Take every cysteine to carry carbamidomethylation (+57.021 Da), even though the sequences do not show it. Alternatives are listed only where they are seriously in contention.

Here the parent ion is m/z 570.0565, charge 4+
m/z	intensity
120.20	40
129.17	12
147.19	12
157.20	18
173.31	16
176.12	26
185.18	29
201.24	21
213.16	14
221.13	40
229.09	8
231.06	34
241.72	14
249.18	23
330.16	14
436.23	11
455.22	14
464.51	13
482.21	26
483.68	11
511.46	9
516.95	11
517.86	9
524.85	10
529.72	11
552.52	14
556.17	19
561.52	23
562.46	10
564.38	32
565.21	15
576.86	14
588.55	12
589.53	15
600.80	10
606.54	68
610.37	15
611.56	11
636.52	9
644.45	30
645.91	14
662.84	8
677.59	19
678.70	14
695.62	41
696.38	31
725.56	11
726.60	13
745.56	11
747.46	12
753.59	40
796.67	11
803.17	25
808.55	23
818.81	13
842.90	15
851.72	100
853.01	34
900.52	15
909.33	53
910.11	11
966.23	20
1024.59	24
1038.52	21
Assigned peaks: {"173.31": "y(3)++", "482.21": "y(4)", "241.72": "y(4)++", "610.37": "y(5)", "725.56": "y(6)", "1024.59": "y(9)", "576.86": "y(10)++", "695.62": "y(12)++", "753.59": "y(13)++", "803.17": "y(14)++", "851.72": "y(15)++", "606.54": "y(16)+++", "249.18": "b(2)", "330.16": "b(3)-H2O", "221.13": "a(2)", "231.06": "b(2)-H2O or b(4)++", "909.33": "y(8) or y(16)++", "120.20": "Imm-F"}
Assignment: FTVIDPVDTHKDLADKHGLR (confidence 0.99)
Error: +2.4 ppm; Intensity explained: 45%; Cleavages seen: 12 of 19; Observed mass: 2276.197 Da

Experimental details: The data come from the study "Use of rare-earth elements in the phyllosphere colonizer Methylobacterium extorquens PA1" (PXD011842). Species: Methylorubrum extorquens PA1. Sample details: strain: PA1; material: bacterial cells. The protein sample was treated with trypsin for digestion. Fragmentation was carried out by HCD, with Orbitrap Fusion as the instrument. The fragment scans are low resolution (about ±0.5 m/z).